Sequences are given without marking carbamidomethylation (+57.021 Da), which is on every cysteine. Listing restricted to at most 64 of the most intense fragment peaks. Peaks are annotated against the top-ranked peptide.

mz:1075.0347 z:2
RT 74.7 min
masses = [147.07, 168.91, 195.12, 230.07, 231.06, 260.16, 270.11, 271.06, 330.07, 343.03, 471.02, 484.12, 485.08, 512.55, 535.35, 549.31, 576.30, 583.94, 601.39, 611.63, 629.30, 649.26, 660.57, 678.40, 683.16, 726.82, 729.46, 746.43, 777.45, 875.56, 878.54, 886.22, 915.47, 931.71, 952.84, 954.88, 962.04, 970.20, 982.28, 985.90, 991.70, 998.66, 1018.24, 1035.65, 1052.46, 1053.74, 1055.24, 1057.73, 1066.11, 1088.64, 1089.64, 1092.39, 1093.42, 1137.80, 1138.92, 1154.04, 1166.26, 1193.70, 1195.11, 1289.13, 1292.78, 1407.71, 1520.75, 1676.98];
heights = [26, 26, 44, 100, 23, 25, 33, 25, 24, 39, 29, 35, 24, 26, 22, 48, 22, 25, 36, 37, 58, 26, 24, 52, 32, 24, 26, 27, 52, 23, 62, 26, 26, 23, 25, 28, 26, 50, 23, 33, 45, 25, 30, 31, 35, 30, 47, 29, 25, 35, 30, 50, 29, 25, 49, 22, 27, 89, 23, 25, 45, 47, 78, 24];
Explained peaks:
549.31  y5
601.39  a8
629.30  b8
678.40  y6
777.45  y7
878.54  y8
991.70  y9
1057.73  b12
1066.11  p-H2O^2
1193.70  y11
1292.78  y12
1407.71  y13
1520.75  y14
1676.98  y16
First choice: AAAGSDGVLDVTTLTVESDTAR
Confidence: very high, 99%
Chemical formula: C88H149N25O37
Error: +0.1 ppm
Matched intensity: 31%
Bonds covered: 11 of 21
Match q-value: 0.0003
Residues whose order the peaks leave open: A1-D6, G7-V8, S18-R22

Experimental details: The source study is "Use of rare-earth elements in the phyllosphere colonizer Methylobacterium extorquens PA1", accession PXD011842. Taxonomy: Methylorubrum extorquens PA1. Cleavage enzyme: trypsin. The instrument was Orbitrap Fusion, and the fragmentation method was HCD. Fragment masses are of low resolution, good to about 0.5 m/z.